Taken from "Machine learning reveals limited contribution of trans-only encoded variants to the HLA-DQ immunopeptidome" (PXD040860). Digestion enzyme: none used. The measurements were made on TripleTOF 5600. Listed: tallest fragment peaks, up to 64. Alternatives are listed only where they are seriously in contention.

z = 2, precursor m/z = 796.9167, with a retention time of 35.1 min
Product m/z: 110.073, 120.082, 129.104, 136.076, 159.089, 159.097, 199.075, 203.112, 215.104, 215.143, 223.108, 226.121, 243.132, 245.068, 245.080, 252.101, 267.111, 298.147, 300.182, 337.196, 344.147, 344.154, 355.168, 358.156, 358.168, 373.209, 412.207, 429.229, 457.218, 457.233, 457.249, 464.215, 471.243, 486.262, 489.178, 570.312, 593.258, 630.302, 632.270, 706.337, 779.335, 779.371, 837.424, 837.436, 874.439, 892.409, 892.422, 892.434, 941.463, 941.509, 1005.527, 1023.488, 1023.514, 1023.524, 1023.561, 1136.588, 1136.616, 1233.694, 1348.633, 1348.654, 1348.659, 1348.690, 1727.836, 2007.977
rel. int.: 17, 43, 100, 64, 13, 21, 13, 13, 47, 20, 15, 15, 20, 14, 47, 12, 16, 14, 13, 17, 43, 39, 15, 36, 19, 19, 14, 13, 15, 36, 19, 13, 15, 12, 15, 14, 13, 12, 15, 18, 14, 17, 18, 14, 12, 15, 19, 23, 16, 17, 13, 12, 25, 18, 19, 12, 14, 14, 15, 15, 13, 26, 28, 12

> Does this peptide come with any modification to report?
No reportable modification.

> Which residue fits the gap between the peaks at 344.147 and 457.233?
A gap of 113.086 fits leucine or isoleucine (L/I), residue mass 113.084.

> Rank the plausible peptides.
VDELLWGYKDEIL (0.99)

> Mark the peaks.
imm(Y) 136.076
imm(W) 159.089
b2 215.104
b3 344.147
internal DEL 358.156
a4 429.229
b4 457.233
internal GYKD 464.215
y4-H2O 471.243
internal KDEI 486.262
b5 570.312
y7 837.436
y8-H2O 1005.527
y8 1023.514
y9 1136.588
b11 1348.633

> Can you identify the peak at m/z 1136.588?
mz=1136.588; ion=y9; description=the last 9 residues (LWGYKDEIL), charge 1+

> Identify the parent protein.
Lysosome membrane protein 2 (SCARB2, Q14108), residues 173 to 185.

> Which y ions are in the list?
y7, y8 and y9.

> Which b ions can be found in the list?
b2, b3, b4, b5 and b11.